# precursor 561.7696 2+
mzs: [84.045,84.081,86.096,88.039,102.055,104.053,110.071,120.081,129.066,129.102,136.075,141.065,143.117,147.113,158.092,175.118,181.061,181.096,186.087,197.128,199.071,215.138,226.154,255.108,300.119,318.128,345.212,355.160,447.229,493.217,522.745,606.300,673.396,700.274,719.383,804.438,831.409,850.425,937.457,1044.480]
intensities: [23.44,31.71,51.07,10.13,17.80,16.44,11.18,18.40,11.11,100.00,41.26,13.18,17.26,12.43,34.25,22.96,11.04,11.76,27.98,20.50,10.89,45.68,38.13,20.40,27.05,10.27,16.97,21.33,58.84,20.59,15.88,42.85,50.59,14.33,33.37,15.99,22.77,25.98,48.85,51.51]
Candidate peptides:
- NASMIIC(+57.02)GTR	0.90
Modified residues: carbamidomethylation on C7
Elemental formula: C44H79N15O15S2
Theoretical neutral mass: 1121.5321 Da
Precursor mass error: -6.7 ppm
Backbone bonds with an ion: 6 of 9
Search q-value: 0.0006
Protein: UspA domain-containing protein (MEDL_8116, A0A8S3QCV8)
Position in protein: 108-117
Neutral mass: 1121.525 Da
Ion assignments:
86.096: immonium L/I
104.053: immonium M
158.092: a2
175.118: y1
186.087: b2
255.108: b3-H2O
493.217: y4
606.300: y5
719.383: y6
850.425: y7
937.457: y8

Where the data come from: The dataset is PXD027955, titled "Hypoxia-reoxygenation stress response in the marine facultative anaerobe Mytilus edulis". The sample is from Mytilus edulis. The proteins were cleaved with trypsin. The spectra were recorded on Q Exactive.